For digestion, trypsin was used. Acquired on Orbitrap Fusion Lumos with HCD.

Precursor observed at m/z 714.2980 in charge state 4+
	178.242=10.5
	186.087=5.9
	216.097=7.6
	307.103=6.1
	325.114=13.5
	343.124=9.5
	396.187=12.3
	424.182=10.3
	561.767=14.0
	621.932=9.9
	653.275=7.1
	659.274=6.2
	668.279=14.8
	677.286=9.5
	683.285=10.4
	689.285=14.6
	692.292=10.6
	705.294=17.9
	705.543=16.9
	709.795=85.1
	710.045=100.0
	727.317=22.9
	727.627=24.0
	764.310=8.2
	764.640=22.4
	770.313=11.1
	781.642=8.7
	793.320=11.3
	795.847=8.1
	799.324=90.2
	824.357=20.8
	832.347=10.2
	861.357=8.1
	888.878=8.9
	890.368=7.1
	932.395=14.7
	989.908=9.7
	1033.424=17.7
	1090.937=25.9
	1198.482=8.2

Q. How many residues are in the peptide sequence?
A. Residue count: 27.

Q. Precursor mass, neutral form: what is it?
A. Multiplying (m/z − 1.00728) by 4 gives a neutral mass of 2853.163 Da.

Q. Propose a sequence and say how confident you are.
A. QGSSVSQDSDSEGHSEDSERWSGSASR (confidence 99%)

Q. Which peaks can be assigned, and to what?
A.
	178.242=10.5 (unknown)
	186.087=5.9 (b2)
	216.097=7.6 (SQ internal)
	307.103=6.1 (unknown)
	325.114=13.5 (unknown)
	343.124=9.5 (b4-NH3)
	396.187=12.3 (unknown)
	424.182=10.3 (unknown)
	561.767=14.0 (y10++)
	621.932=9.9 (y17+++)
	653.275=7.1 (unknown)
	659.274=6.2 (unknown)
	668.279=14.8 (unknown)
	677.286=9.5 (unknown)
	683.285=10.4 (unknown)
	689.285=14.6 (y19+++)
	692.292=10.6 (unknown)
	705.294=17.9 (unknown)
	705.543=16.9 (unknown)
	709.795=85.1 (parent-H2O++++)
	710.045=100.0 (parent-NH3++++)
	727.317=22.9 (y13++)
	727.627=24.0 (y20+++)
	764.310=8.2 (b21+++)
	764.640=22.4 (unknown)
	770.313=11.1 (y21+++)
	781.642=8.7 (unknown)
	793.320=11.3 (b22+++)
	795.847=8.1 (y14++)
	799.324=90.2 (y22+++)
	824.357=20.8 (y15++)
	832.347=10.2 (y23+++)
	861.357=8.1 (y24+++)
	888.878=8.9 (y16++)
	890.368=7.1 (y25+++)
	932.395=14.7 (y17++)
	989.908=9.7 (y18++)
	1033.424=17.7 (y19++)
	1090.937=25.9 (y20++)
	1198.482=8.2 (y22++)

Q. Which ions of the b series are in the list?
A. b2, b21 and b22.

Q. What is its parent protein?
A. Filaggrin (FLG, P20930), residues 942 to 968.